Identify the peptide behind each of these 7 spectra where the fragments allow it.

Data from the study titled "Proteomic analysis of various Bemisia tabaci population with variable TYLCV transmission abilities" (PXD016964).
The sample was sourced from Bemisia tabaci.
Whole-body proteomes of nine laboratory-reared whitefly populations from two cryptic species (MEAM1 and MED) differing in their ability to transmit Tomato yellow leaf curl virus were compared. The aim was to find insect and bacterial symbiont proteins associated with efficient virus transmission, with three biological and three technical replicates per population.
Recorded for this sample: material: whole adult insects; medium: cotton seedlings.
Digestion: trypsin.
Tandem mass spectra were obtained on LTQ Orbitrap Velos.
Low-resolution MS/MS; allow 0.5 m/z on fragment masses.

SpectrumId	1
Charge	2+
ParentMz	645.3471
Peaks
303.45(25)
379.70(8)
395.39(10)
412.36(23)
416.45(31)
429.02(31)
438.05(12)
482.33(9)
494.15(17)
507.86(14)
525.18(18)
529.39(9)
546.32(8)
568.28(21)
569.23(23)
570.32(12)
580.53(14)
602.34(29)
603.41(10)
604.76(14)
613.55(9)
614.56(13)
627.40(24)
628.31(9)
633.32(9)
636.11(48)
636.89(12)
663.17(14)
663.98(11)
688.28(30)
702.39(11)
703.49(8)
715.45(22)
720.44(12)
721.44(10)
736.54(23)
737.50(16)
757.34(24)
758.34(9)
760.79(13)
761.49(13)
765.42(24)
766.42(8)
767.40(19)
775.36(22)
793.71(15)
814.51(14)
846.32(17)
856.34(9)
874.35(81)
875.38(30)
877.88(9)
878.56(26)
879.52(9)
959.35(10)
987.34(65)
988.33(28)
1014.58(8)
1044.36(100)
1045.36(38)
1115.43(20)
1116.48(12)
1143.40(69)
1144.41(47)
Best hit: no peptide assigned
Precursor neutral mass: 1288.680 Da

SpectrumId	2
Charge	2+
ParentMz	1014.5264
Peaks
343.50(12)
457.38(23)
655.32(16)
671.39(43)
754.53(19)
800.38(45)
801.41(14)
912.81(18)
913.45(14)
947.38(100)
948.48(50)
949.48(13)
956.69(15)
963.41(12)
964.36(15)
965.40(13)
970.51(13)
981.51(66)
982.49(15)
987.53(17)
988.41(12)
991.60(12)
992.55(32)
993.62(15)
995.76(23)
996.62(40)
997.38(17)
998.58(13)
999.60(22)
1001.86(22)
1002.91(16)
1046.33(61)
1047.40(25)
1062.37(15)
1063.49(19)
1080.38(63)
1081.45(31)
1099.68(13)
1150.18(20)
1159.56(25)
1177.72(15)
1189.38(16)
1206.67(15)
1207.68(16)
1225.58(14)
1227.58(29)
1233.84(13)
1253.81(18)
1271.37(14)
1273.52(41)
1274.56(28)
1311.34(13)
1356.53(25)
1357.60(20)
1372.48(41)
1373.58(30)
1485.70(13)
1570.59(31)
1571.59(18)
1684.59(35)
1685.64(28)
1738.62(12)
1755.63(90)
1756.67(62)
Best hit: none found
Precursor neutral mass: 2027.038 Da

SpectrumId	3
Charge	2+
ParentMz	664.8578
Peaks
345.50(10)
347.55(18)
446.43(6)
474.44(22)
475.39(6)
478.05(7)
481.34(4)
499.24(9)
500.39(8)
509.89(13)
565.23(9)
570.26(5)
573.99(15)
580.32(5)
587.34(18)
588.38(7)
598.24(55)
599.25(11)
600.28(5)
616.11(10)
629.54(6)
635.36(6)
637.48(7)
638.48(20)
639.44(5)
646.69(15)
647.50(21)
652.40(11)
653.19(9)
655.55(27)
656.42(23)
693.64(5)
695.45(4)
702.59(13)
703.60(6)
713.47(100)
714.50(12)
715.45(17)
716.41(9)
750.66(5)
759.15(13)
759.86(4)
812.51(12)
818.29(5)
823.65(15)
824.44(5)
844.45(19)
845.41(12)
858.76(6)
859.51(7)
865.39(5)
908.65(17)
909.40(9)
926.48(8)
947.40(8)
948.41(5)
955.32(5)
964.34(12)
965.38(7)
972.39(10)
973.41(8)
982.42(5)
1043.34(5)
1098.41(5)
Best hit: ETGDNVGPLVLSK
Confidence: near certain, 99%
Could also be: nothing close
Mass error: +2.0 ppm | Precursor neutral mass: 1327.701 Da
Assigned peaks: y(4) 446.43 | y(7) +GPL 713.47 | y(8) +V 812.51 | y(9) +N 926.48 | b(6) 616.11 | b(10) 982.42 | y(7)-H2O 695.45 | b(5)-H2O 499.24 | b(6)-H2O 598.24 | b(9)-H2O 865.39 | y(7) M+1 714.50

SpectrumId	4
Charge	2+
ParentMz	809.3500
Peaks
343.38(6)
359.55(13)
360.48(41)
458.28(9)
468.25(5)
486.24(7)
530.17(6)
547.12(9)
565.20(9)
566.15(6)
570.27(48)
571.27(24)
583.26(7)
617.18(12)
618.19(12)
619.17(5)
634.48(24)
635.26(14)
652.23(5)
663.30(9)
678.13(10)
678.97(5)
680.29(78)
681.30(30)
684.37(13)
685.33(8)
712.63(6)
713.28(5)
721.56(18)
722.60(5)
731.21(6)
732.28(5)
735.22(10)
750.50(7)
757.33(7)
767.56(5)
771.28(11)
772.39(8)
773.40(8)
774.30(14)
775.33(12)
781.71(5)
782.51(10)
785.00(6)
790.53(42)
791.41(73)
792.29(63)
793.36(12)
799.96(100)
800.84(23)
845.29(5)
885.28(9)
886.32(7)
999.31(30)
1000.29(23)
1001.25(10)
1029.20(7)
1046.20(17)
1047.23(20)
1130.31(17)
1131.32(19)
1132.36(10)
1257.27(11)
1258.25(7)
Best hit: unidentified
Precursor neutral mass: 1616.685 Da

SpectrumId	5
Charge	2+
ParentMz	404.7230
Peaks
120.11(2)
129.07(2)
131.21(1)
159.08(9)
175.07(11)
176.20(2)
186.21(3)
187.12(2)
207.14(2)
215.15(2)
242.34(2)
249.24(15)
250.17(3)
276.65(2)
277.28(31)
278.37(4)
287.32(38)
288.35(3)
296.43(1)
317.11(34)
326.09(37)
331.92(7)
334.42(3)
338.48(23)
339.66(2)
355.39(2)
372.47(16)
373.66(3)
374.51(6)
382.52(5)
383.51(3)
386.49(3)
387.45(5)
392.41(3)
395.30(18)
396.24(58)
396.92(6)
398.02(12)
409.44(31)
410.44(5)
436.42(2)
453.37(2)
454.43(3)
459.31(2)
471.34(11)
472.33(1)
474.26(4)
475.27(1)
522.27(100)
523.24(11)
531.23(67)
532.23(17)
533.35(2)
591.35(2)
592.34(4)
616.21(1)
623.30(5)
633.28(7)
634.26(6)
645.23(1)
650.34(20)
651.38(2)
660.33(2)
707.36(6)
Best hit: TGQIAYR
Confidence: very likely, 85%
Could also be: nothing close
Mass error: +9.3 ppm | Precursor neutral mass: 807.431 Da
Assigned peaks: y(1) +R 175.07 | y(4) +IAY 522.27 | y(5) +Q 650.34 | y(5)^2 326.09 | y(6) +G 707.36 | b(2) +TG 159.08 | b(3) +Q 287.32 | b(5) +IA 471.34 | b(6) +Y 634.26 | y(5)-NH3 633.28 | b(5) M+1 472.33 | y(4) M+1 523.24 | y(5) M+1 651.38

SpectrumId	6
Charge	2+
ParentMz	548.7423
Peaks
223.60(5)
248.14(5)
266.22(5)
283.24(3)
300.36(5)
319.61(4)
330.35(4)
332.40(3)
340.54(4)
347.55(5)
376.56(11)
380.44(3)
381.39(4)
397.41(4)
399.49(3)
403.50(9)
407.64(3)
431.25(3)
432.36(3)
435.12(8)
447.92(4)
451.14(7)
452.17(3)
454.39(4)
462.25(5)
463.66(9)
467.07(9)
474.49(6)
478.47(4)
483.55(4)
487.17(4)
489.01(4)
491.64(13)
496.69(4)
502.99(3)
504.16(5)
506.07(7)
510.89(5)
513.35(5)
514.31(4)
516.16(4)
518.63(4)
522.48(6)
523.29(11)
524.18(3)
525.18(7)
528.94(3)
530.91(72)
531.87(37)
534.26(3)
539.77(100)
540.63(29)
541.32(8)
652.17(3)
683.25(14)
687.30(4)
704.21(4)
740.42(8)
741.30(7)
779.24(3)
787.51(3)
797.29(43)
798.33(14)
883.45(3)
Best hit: NGQGGGSYGGSR
Confidence: very likely, 90%
Could also be: nothing close
Mass error: +0.6 ppm | Precursor neutral mass: 1095.470 Da
Assigned peaks: y(7) 683.25 | y(8) +G 740.42 | y(9) +G 797.29 | y(10)^2 +Q 463.66 | y(11)^2 +G 491.64 | b(3)-NH3 283.24 | b(8)-NH3 704.21 | p-H2O^2 539.77 | y(9) M+1 798.33

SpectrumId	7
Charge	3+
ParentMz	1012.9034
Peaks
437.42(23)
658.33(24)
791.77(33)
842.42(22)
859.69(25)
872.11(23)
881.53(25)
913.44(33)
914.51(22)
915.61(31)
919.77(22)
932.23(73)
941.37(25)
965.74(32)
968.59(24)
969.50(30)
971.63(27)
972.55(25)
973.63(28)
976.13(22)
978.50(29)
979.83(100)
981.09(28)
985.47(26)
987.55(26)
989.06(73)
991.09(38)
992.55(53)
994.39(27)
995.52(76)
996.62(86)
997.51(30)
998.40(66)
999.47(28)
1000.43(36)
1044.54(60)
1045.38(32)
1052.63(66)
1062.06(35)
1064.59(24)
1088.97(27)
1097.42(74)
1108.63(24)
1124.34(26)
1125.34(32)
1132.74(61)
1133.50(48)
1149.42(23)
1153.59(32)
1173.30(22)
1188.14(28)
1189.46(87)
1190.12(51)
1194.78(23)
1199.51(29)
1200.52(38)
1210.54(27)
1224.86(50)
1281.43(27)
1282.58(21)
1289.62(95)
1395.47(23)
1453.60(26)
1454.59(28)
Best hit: no reliable match
Precursor neutral mass: 3035.688 Da